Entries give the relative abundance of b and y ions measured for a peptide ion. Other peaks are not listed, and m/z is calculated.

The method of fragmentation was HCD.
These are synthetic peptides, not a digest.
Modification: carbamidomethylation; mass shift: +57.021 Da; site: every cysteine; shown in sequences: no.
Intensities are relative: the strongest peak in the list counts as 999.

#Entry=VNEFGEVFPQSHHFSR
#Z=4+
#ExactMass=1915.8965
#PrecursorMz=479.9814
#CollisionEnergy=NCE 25
  Ion m/z   rel_int assignment
=============================
  498.244       999      y8²⁺
  571.778       280      y9²⁺
  332.498       150      y8³⁺
  676.294       100        b6
  381.521        70      y9³⁺
  621.312        70     y10²⁺
  775.362        70        b7
  714.344        60     y12²⁺
  770.369        50        y6
  214.119        30        b2
  449.718        30      y7²⁺
  546.278        30        y4
  787.879        30     y13²⁺
  343.161        20        b3
  385.688        20      y6²⁺
  409.219        20        y3
  490.230        20        b4
  683.337        20        y5
  262.151        10        y2
  525.588        10     y13³⁺
  547.251        10        b5
  898.428        10        y7
  995.481        10        y8
END

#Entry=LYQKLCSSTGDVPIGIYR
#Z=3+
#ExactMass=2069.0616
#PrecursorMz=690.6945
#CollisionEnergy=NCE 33
  Ion m/z   rel_int assignment
=============================
  718.425       999        y6
  508.288       300        y4
  359.716       200      y6²⁺
  621.372       160        y5
  817.493       110        y7
  175.119        90        y1
 1253.583        90       b11
  989.541        80        y9
  277.155        70        b2
  646.392        60        b5
  338.182        50        y2
  932.520        50        y8
  405.213        40        b3
  806.423        40        b6
  533.308        30        b4
  627.295        30     b11²⁺
  893.455        30        b7
 1090.589        30       y10
  451.266        20        y3
  833.435        20     y15²⁺
 1352.651        20       b12
 1424.684        20       y13
  980.487        10        b8
 1177.621        10       y11
 1264.653        10       y12
END

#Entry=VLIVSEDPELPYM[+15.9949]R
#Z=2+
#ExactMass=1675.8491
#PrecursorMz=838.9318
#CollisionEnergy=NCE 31
  Ion m/z   rel_int assignment
=============================
  921.450       999        y7
  213.160       929        b2
  326.244       629        b3
 1252.551       549       y10
  582.270       509        y4
 1351.620       220       y11
 1036.477       200        y8
  695.354       150        y5
 1165.519       140        y9
  175.119       100        y1
  425.312       100        b4
  583.263        70      y9²⁺
 1464.704        60       y12
  461.229        50      y7²⁺
  512.344        50        b5
END